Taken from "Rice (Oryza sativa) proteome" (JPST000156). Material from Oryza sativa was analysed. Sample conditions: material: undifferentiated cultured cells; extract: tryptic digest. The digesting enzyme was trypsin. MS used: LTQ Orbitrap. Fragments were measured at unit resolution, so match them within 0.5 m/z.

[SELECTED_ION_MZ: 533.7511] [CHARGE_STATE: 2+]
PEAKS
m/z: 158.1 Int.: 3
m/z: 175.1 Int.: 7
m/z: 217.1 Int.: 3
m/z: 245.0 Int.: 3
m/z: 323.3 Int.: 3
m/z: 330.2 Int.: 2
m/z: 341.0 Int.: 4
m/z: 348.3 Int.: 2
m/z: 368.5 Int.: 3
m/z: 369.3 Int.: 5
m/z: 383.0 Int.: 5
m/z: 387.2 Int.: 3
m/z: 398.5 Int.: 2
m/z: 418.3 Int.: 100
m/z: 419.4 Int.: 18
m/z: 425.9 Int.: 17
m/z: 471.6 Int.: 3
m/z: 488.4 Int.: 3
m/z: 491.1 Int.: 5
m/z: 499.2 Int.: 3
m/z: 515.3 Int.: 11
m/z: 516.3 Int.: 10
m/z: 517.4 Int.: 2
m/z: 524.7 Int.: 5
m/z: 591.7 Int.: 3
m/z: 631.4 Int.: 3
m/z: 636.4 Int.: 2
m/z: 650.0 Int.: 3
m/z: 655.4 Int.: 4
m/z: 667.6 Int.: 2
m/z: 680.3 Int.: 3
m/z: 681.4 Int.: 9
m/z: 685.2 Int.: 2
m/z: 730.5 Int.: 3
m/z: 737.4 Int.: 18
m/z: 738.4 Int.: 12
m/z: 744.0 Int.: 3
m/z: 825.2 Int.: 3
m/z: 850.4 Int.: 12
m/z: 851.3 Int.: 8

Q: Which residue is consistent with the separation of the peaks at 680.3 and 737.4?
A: The peaks are 57.1 apart, matching glycine (G) with residue mass 57.0.

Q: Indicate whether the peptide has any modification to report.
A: Modifications to report: none.

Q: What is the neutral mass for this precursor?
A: 1065.488 Da, i.e. (m/z − 1.00728) × 2.

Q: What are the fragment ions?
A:
  158.1 y1-NH3
  175.1 y1
  217.1 b2
  330.2 b3
  387.2 b4
  418.3 y3
  419.4 y3 13C
  425.9 y7^2+
  515.3 y4-H2O
  631.4 b6-H2O
  680.3 y5
  737.4 y6
  850.4 y7

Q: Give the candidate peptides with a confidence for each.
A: {"TDLGFDGWR": 0.99}

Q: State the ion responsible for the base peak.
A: m/z 418.3 is due to y3, that is, the last 3 residues (GWR), charge 1+.

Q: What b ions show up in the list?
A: b2, b3 and b4.